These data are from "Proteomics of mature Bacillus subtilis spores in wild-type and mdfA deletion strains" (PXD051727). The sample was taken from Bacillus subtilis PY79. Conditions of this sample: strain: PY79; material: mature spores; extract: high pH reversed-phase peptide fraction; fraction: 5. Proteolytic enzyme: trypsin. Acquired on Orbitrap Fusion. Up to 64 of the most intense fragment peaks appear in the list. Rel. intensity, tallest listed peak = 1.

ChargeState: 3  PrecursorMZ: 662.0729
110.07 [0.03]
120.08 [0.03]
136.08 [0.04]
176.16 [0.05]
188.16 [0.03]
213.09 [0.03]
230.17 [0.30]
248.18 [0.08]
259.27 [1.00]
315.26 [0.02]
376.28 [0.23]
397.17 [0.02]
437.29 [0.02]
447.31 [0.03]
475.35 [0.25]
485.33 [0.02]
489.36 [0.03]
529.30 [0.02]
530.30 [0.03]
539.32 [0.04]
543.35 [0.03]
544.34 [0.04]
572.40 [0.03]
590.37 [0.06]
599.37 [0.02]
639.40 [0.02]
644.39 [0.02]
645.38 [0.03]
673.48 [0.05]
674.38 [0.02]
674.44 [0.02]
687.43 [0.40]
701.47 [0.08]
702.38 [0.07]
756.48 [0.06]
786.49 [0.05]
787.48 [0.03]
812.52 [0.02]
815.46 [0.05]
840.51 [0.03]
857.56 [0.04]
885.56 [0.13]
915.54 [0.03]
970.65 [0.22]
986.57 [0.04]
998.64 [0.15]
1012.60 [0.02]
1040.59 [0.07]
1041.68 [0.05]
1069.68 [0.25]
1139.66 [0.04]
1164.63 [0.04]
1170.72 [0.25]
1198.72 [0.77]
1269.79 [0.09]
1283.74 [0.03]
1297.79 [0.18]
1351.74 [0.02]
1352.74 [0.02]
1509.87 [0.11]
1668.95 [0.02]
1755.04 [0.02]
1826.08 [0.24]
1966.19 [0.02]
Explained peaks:
376.28 y1 +K[TMT6plex]
475.35 y2 +V
590.37 y3 +D
687.43 y4 +P
786.49 y5 +V
915.54 y6 +E
986.57 y7 +A
1283.74 y10 +PSI
701.47 b3 +[TMT6plex]-GGK[TMT6plex]
885.56 b5 +PS
998.64 b6 +I
1069.68 b7 +A
1198.72 b8 +E
1297.79 b9 +V
1509.87 b11 +PD
840.51 y12-H2O 2+
673.48 a3
857.56 a5
970.65 a6
1041.68 a7
1170.72 a8
1269.79 a9
213.09 int. PD
230.17 intact tag
Peptide: [TMT6plex]-GGK[TMT6plex]PSIAEVPDVK[TMT6plex] (near certain)
Modified residues: a TMT 6/10/11-plex tag on the N-terminus, a TMT 6/10/11-plex tag on K3 and a TMT 6/10/11-plex tag on K13; Intensity explained: 61%; Cleavages seen: 9 of 12; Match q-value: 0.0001; Source protein: Putative carbonic anhydrase-like protein YbcF (ybcF, O34823); Protein positions: 152-164; Taxon: Bacillus subtilis; Neutral mass: 1983.197 Da; Residues whose order the peaks leave open: G1-K3, P4-S5